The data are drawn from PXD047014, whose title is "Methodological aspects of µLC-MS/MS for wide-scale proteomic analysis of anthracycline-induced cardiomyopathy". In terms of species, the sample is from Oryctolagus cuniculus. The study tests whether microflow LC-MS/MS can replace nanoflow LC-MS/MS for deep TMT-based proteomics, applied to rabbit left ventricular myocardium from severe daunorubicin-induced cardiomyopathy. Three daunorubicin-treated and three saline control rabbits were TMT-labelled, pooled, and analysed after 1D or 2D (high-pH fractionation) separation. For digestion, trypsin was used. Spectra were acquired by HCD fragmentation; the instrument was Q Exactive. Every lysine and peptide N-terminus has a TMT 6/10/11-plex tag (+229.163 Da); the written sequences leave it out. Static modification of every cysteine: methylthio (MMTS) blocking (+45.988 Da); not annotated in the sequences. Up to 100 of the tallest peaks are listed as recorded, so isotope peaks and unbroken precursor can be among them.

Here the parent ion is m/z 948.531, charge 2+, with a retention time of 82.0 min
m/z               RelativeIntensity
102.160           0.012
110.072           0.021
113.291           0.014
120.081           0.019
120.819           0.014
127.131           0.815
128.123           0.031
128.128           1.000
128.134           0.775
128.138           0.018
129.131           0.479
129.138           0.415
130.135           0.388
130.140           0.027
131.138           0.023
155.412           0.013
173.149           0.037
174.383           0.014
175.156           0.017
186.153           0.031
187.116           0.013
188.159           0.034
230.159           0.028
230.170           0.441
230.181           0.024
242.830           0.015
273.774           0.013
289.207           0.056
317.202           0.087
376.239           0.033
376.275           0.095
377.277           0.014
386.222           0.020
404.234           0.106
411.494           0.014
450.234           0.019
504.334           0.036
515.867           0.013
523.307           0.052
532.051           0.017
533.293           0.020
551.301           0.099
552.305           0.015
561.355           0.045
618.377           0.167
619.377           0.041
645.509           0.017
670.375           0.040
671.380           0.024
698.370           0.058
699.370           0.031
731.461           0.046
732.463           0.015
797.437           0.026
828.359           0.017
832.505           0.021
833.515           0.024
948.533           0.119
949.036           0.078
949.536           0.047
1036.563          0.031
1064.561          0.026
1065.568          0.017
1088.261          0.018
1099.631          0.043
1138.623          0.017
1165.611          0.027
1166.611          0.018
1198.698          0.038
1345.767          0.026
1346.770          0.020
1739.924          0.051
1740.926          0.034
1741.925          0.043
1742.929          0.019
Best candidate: SSFFVN[-17.0265]GLTLGGQK
Confidence: 40%
Identified fragments: 120.081 immonium F, 127.131 reporter, 128.123 reporter, 128.128 reporter, 128.134 reporter, 128.138 reporter, 129.131 reporter, 129.138 reporter, 130.135 reporter, 130.140 reporter, 131.138 reporter, 230.170 tag ion, 289.207 a1, 317.202 b1, 376.239 a2, 376.275 y1, 377.277 y1 iso1, 386.222 b2-H2O, 404.234 b2, 504.334 y2, 523.307 a3, 533.293 b3-H2O, 551.301 b3, 552.305 b3 iso1, 561.355 y3, 618.377 y4, 619.377 y4 iso1, 670.375 a4, 671.380 a4 iso1, 698.370 b4, 699.370 b4 iso1, 731.461 y5, 732.463 y5 iso1, 797.437 b5, 832.505 y6, 948.533 parent(2+), 949.036 parent(2+) iso1, 949.536 parent(2+) iso2, 1036.563 a8, 1064.561 b8, 1065.568 b8 iso1, 1099.631 y9, 1165.611 b9, 1166.611 b9 iso1, 1198.698 y10, 1345.767 y11, 1346.770 y11 iso1